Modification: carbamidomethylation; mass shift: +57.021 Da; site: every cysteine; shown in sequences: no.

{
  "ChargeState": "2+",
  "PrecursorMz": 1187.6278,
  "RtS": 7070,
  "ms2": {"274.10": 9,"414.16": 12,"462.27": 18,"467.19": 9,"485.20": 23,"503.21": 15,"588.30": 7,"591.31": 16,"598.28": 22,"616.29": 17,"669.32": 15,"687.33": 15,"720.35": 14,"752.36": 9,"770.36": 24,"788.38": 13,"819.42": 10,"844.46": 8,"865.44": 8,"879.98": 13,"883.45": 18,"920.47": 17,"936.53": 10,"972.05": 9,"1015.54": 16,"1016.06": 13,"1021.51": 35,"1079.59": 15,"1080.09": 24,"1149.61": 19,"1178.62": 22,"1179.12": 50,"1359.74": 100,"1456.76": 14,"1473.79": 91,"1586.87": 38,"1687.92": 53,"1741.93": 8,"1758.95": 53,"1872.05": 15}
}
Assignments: 462.27 -> y4; 591.31 -> y5; 720.35 -> y6; 819.42 -> y7; 920.47 -> y8; 1021.51 -> y9; 1149.61 -> y10; 1359.74 -> y12; 1473.79 -> y13; 1586.87 -> y14; 1687.92 -> y15; 844.46 -> y15(2+); 1758.95 -> y16; 879.98 -> y16(2+); 1872.05 -> y17; 936.53 -> y17(2+); 972.05 -> y18(2+); 1079.59 -> y21(2+); 274.10 -> b3; 503.21 -> b6; 616.29 -> b7; 687.33 -> b8; 788.38 -> b9; 1456.76 -> y13-NH3; 1741.93 -> y16-NH3; 414.16 -> b5-H2O; 485.20 -> b6-H2O; 598.28 -> b7-H2O; 669.32 -> b8-H2O; 770.36 -> b9-H2O; 883.45 -> b10-H2O; 588.30 -> a7; 1178.62 -> p-H2O(2+); 1179.12 -> p-NH3(2+); 1080.09 -> y21(2+)+i
Putative peptide: SEGASALATINPLKTTVEESLSR, probability 0.99
Modifications: none
Molecular formula: C100H172N28O38
Theoretical neutral mass: 2373.2387 Da
Mass error: +1.0 ppm
Explained intensity: 94%
Backbone bonds with an ion: 16 of 22
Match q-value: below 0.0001
Protein's organism: Pseudomonas aeruginosa
Order taken from the database: S1-E2, A4-S5, P12-L13, S20-R23

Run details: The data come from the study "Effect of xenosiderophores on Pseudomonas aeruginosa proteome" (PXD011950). The material is from Pseudomonas aeruginosa PAO1. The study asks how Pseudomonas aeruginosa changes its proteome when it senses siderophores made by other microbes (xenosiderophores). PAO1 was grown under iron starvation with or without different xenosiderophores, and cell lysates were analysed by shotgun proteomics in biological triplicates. Sample conditions: strain: PAO1; material: cell lysate; medium: iron-starvation medium. The protein sample was treated with trypsin for digestion. The instrument used was Q Exactive.